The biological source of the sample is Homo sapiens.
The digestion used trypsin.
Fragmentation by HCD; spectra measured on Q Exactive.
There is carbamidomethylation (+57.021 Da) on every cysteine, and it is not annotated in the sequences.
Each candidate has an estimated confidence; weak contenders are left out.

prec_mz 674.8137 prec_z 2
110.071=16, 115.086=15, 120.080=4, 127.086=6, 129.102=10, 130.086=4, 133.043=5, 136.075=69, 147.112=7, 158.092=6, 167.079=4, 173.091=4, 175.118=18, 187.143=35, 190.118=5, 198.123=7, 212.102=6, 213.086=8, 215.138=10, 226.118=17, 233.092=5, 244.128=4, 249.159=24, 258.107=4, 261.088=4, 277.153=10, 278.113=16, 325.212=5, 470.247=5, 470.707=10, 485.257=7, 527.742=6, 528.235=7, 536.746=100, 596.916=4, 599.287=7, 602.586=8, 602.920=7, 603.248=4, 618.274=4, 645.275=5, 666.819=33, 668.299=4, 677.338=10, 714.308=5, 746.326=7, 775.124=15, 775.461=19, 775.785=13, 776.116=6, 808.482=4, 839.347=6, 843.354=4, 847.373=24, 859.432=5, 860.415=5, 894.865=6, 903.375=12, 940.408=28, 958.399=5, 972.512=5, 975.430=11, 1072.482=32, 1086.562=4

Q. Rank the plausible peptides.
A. LYPQTTCFYR [probable, 90%]

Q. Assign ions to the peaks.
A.
- immonium F, 120.080
- immonium C(cam), 133.043
- immonium Y, 136.075
- y1-NH3, 158.092
- y1, 175.118
- PQ-CO internal, 198.123
- PQ internal, 226.118
- a2, 249.159
- b2, 277.153
- y8-H2O^2, 527.742
- y8-NH3^2, 528.235
- y8^2, 536.746
- y9^2, 618.274
- y4, 645.275
- y5, 746.326
- y6, 847.373
- y7-NH3, 958.399
- y7, 975.430
- y8, 1072.482